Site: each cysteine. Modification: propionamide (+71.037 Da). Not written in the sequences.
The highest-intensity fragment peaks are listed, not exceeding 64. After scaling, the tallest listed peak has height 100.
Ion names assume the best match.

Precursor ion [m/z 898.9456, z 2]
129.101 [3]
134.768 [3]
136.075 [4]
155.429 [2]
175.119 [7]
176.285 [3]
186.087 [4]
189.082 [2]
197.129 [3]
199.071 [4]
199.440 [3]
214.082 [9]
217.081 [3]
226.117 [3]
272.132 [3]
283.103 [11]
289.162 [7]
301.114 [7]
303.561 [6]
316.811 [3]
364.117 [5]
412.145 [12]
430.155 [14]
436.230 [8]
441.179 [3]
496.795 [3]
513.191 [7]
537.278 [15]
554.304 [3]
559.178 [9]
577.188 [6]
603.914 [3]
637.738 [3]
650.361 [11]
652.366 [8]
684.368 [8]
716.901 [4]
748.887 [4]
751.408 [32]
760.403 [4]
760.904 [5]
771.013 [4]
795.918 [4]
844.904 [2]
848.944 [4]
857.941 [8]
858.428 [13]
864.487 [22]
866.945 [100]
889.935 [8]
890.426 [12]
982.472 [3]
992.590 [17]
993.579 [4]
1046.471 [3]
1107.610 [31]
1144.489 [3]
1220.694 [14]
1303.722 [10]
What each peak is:
| m/z | ion |
|---|---|
| 175.119 | y1 |
| 186.087 | a2 |
| 199.071 | internal SE-H2O |
| 214.082 | b2 |
| 217.081 | internal SE |
| 272.132 | y2-NH3 |
| 283.103 | b3-H2O |
| 289.162 | y2 |
| 301.114 | b3 |
| 364.117 | internal SEM[+15.9949] |
| 412.145 | b4-H2O |
| 430.155 | b4 |
| 436.230 | y3 |
| 496.795 | y8++ |
| 513.191 | b5-CH4SO |
| 537.278 | y4 |
| 554.304 | y9++ |
| 559.178 | b5-H2O |
| 577.188 | b5 |
| 650.361 | y5 |
| 652.366 | y11-CH4SO++ |
| 684.368 | y11++ |
| 748.887 | y12++ |
| 751.408 | y6 |
| 864.487 | y7 |
| 866.945 | prec-CH4SO++ |
| 889.935 | prec-H2O++ |
| 890.426 | prec-NH3++ |
| 992.590 | y8 |
| 1046.471 | b9 |
| 1107.610 | y9 |
| 1220.694 | y10 |
Peptide call: [+27.9949]-NASEM[+15.9949]IDKLTLTFNR [highly likely]
Formula: C76H125N21O27S; Calculated mass: 1795.8774 Da; Precursor error: -0.4 ppm; Intensity explained: 79%; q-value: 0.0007; Source protein: ATP synthase F(1) complex subunit gamma, mitochondrial (ATP5F1C, P05631); Protein's organism: Bos taurus; Order not fixed by the main ion series: N1-A2

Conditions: This one is from Bos taurus. The enzyme used for digestion was trypsin. Which instrument? Q Exactive HF.